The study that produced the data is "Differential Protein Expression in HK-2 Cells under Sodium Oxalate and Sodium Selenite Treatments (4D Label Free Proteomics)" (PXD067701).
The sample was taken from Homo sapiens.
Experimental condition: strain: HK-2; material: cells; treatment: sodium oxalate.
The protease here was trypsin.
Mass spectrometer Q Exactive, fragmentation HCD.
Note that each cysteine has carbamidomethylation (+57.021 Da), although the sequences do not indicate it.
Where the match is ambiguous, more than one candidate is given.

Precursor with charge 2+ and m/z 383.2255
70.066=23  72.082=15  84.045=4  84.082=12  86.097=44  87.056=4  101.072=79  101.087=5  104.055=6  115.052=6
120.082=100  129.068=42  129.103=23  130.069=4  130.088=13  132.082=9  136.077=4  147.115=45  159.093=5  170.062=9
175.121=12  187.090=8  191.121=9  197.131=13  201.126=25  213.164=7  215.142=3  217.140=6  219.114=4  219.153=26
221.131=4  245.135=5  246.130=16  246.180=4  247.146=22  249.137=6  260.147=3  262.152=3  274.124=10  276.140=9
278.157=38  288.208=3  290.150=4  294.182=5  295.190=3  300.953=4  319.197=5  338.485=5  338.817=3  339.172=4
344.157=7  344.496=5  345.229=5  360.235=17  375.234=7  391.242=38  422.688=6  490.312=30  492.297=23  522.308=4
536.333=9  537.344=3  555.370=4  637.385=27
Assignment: GAFVLMK (confident)
Modified residues: none | Molecular formula: C36H60N8O8S | Precursor mass error: +14.3 ppm | Matched intensity: 69% | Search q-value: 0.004 | Species: Homo sapiens | Measured neutral mass: 764.436 Da | Peptide ends: one end was not made by the enzyme | Residues the ladder does not order: G1-A2
Ions assigned:
y1 +K: 147.12
y2 +M: 278.16
y3 +L: 391.24
y4 +V: 490.31
y5 +F: 637.39
y5++: 319.20
b2 +GA: 129.07
b3 +F: 276.14
y1-H2O: 129.10
y1-NH3: 130.09
y2-H2O: 260.15
a2: 101.07
AF-CO internal: 191.12
VL internal: 213.16
LM-CO internal: 217.14
AF internal: 219.11
FV-CO internal: 219.15
LM internal: 245.14
FV internal: 247.15
FVL internal: 360.24
immonium V: 72.08
immonium K-NH3: 84.08
immonium L/I: 86.10
immonium M: 104.06
immonium F: 120.08
b2 13C: 130.07